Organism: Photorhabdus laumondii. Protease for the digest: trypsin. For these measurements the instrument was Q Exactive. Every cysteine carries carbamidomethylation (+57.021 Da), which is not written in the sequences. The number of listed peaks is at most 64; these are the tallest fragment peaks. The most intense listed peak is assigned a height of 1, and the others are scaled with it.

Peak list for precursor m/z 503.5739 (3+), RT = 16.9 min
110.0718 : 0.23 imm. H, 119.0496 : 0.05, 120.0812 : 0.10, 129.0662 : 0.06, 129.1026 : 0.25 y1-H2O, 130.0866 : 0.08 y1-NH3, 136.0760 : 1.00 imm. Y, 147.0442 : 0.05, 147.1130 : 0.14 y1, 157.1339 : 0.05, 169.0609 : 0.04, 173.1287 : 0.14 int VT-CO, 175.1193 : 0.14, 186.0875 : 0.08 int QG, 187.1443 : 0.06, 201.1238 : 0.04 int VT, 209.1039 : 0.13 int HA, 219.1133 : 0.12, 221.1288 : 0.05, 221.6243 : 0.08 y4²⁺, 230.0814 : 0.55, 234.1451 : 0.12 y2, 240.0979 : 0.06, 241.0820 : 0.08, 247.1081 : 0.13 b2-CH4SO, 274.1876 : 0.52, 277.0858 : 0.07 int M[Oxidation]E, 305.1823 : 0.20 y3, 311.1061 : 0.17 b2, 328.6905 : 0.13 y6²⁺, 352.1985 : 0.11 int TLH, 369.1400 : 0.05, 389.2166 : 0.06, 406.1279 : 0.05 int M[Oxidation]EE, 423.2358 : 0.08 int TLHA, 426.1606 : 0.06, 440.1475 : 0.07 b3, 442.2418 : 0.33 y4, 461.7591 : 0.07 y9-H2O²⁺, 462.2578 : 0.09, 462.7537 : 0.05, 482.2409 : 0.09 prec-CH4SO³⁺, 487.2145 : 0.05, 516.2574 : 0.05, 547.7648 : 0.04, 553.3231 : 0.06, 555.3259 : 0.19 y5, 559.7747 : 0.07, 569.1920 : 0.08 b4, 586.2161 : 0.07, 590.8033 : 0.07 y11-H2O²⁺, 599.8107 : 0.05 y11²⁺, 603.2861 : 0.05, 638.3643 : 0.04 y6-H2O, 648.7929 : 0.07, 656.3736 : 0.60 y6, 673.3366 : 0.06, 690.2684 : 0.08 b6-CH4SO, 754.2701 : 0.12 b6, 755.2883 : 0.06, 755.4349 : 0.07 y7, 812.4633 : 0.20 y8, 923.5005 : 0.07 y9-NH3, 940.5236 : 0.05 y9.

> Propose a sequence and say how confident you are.
#1 YM[Oxidation]EEQGVTLHASK, probability 99%

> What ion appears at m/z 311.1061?
m/z 311.1061 represents b2, namely the first 2 residues (YM), charge 1+.

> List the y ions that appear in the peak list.
y1, y2, y3, y4, y5, y6, y7, y8, y9 and y11.